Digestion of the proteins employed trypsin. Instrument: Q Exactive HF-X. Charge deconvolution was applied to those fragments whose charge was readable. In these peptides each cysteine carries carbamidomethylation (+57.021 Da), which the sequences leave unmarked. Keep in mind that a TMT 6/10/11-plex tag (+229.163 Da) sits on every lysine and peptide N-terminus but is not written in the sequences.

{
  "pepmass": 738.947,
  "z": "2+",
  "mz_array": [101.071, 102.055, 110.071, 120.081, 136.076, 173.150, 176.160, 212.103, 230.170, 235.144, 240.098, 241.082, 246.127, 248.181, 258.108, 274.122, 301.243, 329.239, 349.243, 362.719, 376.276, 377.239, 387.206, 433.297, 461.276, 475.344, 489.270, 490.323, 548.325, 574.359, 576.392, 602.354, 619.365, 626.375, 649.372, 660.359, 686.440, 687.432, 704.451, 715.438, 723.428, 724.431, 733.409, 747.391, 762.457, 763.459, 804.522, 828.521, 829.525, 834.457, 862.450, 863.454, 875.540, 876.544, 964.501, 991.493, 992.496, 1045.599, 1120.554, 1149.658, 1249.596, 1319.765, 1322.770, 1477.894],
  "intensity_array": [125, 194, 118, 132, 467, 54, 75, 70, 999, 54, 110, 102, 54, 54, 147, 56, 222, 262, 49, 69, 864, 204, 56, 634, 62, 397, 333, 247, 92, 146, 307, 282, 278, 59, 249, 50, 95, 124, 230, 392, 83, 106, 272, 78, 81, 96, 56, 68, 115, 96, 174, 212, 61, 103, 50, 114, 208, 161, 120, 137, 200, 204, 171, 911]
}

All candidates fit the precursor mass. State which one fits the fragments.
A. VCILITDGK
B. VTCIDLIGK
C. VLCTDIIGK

Selected: A, VCILITDGK. Matched b and y ions stand at 11 for A, 3 for B and 5 for C.

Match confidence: secure
Labelled peaks: 230.170 cleaved tag, 301.243 a1, 329.239 b1, 376.276 y1, 387.206 int(CIL), 433.297 y2, 461.276 a2, 489.270 b2, 548.325 y3, 574.359 a3, 602.354 b3, 649.372 y4, 715.438 b4, 762.457 y5, 828.521 b5, 875.540 y6